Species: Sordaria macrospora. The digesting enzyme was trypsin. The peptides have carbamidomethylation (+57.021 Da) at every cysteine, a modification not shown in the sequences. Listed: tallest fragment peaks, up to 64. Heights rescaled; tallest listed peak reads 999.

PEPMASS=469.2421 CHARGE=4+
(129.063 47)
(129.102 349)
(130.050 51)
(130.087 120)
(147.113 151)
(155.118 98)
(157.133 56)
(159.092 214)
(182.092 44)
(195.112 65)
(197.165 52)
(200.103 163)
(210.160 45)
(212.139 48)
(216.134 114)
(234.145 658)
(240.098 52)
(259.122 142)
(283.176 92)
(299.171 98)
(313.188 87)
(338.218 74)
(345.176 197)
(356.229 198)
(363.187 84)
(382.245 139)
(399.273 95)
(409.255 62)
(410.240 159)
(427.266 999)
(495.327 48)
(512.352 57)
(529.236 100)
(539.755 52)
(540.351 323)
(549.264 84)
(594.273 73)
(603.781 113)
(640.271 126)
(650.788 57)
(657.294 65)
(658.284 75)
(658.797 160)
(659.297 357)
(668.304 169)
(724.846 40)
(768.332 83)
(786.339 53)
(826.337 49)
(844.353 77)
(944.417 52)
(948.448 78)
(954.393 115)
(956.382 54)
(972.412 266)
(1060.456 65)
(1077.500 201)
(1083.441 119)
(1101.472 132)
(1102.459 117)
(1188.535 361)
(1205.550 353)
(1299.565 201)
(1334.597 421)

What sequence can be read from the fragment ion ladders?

Precursor: m/z 469.2421; charge: 4+; neutral mass: 1872.939 Da.

y-ion ladder, read starting at the C-terminus, from H2O plus a proton (19.018):
y1 147.113: +128.095 = K
y2 234.145: +87.032 = S
y3 363.187: +129.042 = E
y4 549.264: +186.077 = W
y? 948.448: +399.184 = an unread stretch
y? 1077.500: +129.052 = E
y? 1205.550: +128.050 = Q
y? 1334.597: +129.047 = E
The whole peptide (MH+) lies 539.35 above the last y ion, matching an unread stretch

Beginning at a proton (1.007), read the b ions from the N-terminus:
b? 356.229: +355.222 = an unread stretch
b? 427.266: +71.037 = A
b? 540.351: +113.085 = L/I

Partial sequence: [355.222]ALEQE[399.184]WESK. Each L may be isoleucine.

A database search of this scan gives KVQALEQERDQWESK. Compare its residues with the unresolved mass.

KVQ weighs 355.222, for the gap of 355.222.
RDQ weighs 399.187, for the gap of 399.184.
The whole peptide comes to 1872.933 Da, against 1872.939 measured.

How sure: very strong, 99%
Peaks accounted for:
mz,ion
427.266,b4
234.145,y2
1334.597,y10
1188.535,y9-NH3
1205.550,y9
129.102,y1-H2O
540.351,b5
159.092,immonium W
1077.500,y8
356.229,b3
345.176,y3-H2O
200.103,internal QA
658.797,y10-H2O²⁺
410.240,b4-NH3
147.113,y1
130.087,y1-NH3
216.134,y2-H2O
529.236,internal QERD
299.171,internal VQA
399.273,a4
313.188,internal QAL
363.187,y3
549.264,y4
948.448,y7
338.218,b3-H2O
594.273,y9-H2O²⁺
409.255,b4-H2O
512.352,a5
210.160,b2-H2O